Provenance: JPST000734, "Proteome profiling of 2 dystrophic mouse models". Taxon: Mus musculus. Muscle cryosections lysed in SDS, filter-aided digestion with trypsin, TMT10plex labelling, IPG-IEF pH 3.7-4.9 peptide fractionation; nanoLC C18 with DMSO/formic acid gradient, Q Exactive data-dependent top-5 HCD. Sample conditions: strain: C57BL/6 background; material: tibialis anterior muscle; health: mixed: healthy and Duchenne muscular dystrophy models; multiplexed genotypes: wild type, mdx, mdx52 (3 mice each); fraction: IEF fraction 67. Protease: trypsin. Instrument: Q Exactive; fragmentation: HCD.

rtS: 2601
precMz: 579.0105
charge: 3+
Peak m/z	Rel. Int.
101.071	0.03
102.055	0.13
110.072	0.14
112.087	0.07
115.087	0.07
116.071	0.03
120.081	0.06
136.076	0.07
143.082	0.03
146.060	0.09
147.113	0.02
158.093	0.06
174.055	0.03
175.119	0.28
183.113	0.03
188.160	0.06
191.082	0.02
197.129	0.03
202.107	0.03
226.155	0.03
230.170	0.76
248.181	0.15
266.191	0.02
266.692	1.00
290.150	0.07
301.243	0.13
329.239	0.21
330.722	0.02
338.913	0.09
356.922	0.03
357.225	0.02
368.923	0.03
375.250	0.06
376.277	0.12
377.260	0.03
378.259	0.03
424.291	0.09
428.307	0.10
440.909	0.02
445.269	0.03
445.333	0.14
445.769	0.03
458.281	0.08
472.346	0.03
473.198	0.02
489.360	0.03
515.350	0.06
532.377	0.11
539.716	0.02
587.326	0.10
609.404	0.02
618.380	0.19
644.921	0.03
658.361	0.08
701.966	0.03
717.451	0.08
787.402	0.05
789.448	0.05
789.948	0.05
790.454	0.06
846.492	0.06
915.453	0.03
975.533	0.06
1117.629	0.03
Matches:
1. (+229.16)-VVW(+3.99)VEEIDK(+229.16)R | tentative
2. (+229.16)-VVW(+3.99)VEELDK(+229.16)R | tentative
The I/L forms fit the peaks equally well.
Annotation (best match): immonium E = 102.06; immonium R-NH3 = 112.09; y1-NH3 = 158.09; y1 = 175.12; cleaved tag = 230.17; y2++ = 266.69; int(VW(+3.99)) = 290.15; a1 = 301.24; b1 = 329.24; b2 = 428.31; y5++ = 445.27; y5++ M+1 = 445.77; y2-NH3 = 515.35; y2 = 532.38; b3 = 618.38; b4 = 717.45; b5 = 846.49; b6 = 975.53